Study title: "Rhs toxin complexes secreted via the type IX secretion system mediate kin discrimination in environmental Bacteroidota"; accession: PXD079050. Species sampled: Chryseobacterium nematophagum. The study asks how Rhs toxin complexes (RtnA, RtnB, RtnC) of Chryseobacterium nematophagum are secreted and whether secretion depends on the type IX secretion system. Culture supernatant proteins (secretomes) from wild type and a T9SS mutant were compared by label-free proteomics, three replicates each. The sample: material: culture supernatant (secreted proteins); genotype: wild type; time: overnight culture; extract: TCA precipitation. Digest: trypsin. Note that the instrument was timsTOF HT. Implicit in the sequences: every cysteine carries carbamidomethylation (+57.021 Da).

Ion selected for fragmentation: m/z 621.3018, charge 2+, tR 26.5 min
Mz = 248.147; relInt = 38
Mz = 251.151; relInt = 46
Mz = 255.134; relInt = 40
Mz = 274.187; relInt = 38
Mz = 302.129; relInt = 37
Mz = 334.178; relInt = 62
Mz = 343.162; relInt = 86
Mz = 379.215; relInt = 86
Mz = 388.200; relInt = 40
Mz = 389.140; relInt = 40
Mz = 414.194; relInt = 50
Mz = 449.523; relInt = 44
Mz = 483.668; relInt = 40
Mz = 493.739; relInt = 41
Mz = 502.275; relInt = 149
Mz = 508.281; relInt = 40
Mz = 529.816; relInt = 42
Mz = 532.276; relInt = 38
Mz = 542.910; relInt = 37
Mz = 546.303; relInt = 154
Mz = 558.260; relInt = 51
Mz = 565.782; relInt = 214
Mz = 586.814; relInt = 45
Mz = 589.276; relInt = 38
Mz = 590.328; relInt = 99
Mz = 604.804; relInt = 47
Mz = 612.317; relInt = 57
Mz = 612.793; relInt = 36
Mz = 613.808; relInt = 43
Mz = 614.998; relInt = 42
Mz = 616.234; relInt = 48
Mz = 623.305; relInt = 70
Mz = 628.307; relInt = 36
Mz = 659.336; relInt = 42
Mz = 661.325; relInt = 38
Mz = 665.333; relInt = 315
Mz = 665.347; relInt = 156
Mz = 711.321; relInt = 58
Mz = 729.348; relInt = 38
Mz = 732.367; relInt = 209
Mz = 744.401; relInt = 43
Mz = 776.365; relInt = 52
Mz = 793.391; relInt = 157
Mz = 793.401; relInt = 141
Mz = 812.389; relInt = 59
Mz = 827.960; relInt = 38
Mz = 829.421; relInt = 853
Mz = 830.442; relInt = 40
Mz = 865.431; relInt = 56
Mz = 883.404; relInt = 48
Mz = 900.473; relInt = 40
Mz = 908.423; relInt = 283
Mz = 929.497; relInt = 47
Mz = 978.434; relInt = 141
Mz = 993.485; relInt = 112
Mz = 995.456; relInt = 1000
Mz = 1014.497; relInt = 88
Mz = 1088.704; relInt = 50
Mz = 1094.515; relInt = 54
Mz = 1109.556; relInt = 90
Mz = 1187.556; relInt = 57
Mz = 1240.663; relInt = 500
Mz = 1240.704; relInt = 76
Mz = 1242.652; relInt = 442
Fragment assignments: 334.178 (b3+), 502.275 (y4+), 612.793 (prec-NH3++), 665.333 (y5+), 776.365 (y6-NH3+), 793.391 (y6+), 908.423 (y7+), 978.434 (y8-NH3+), 995.456 (y8+), 1094.515 (y9+)
Best match: FVSDQYVNNR
Est. probability: 99%
Other contenders: none close
PTMs: none | Elemental formula: C54H80N16O18 | Theoretical neutral mass: 1240.5836 Da | Precursor error: +4.3 ppm | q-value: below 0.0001 | Precursor neutral mass: 1240.589 Da